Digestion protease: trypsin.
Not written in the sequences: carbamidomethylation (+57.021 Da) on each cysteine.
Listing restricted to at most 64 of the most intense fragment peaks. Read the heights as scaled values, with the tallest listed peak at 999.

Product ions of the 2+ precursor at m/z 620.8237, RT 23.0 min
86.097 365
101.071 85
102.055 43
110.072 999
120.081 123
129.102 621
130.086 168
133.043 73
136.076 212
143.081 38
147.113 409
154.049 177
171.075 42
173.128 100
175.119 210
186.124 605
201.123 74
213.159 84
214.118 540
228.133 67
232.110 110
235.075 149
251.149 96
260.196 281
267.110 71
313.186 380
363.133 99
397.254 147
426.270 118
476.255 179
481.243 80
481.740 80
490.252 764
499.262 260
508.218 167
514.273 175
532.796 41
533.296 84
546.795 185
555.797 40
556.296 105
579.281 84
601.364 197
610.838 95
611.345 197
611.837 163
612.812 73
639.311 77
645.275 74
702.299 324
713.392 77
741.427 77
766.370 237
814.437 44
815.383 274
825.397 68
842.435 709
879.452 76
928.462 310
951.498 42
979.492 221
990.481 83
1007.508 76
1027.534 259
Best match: NVVLLGHSGCGK
How sure: 90%
Also possible: n/a
Monoisotopic mass: 1239.6394 Da; Precursor mass error: -5.3 ppm; Matched intensity: 48%; Backbone bonds with an ion: 7 of 11; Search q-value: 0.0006; Neutral mass: 1239.633 Da
What each peak is: 110.072 imm. H, 129.102 y1-H2O, 186.124 a2, 214.118 b2, 147.113 y1, 313.186 b3, 86.097 imm. L/I, 702.299 y7, 928.462 y9, 815.383 y8, 1027.534 y10, 514.273 y10^2, 130.086 y1-NH3, 508.218 y5, 426.270 b4, 213.159 internal VL, 645.275 y6, 133.043 imm. C(cam)
Probable second peptide in the scan: SM[+15.9949]QIAADQYAK (2+), giving 235.075 b2, 363.133 b3, 766.370 y7, 879.452 y8, 1007.508 y9